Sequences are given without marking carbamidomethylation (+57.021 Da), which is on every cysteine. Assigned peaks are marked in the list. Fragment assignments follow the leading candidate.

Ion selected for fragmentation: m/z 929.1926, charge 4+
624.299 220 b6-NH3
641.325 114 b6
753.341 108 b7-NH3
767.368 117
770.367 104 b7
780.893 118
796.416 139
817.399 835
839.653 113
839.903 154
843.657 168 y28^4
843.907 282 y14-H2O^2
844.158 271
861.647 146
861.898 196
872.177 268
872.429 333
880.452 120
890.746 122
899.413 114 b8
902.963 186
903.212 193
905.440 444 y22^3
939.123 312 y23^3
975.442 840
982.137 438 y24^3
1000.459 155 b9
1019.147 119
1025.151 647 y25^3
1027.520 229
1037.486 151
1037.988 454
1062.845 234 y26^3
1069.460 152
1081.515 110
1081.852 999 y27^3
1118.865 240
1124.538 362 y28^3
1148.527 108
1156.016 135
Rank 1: DNIQGLEETPSWEHILFTCCHNQHLALPPTR, probability 60%

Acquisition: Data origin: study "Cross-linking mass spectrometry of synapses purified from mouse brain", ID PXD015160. Species sampled: Mus musculus. Conditions of this sample: material: hippocampal synaptosomes; treatment: DSSO cross-linking. Proteins were digested with trypsin. Instrument: LTQ Orbitrap (fragmentation by CID).